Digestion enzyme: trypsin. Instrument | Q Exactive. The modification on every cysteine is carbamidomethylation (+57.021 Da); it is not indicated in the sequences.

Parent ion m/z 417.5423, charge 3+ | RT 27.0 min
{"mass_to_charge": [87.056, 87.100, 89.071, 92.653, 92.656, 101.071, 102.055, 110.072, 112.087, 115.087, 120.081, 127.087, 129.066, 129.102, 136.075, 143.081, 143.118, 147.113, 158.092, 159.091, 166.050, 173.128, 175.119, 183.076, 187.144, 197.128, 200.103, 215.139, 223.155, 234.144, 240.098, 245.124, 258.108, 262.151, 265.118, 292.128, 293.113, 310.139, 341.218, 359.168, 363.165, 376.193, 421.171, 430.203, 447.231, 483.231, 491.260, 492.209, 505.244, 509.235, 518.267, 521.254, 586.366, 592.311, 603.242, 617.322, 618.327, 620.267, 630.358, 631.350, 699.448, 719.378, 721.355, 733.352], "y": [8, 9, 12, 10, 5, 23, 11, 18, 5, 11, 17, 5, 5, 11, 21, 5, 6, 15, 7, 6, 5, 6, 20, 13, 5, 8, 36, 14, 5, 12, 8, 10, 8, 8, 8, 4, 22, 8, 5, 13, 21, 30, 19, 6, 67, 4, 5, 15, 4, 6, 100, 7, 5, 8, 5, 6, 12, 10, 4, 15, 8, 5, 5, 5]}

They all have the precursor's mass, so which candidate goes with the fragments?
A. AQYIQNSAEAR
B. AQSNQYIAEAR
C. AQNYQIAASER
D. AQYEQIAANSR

It is D, AQYEQIAANSR. b and y ions matched to peaks: 3 for A, 2 for B, 2 for C and 11 for D.

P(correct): 99%
Ion assignments: 87.056 -> immonium N, 101.071 -> immonium Q, 102.055 -> immonium E, 112.087 -> immonium R-17, 115.087 -> int. AA-28, 136.075 -> immonium Y, 143.081 -> int. AA, 158.092 -> y1-17, 175.119 -> y1, 183.076 -> b2-17, 200.103 -> b2, 240.098 -> int. EQ-18, 245.124 -> y2-17, 258.108 -> int. EQ, 262.151 -> y2, 265.118 -> int. YE-28, 292.128 -> int. QY, 293.113 -> int. YE, 359.168 -> y3-17, 363.165 -> b3, 376.193 -> y3, 421.171 -> int. QYE, 430.203 -> y4-17, 447.231 -> y4, 492.209 -> b4, 518.267 -> y5, 603.242 -> b5-17, 620.267 -> b5, 631.350 -> y6, 733.352 -> b6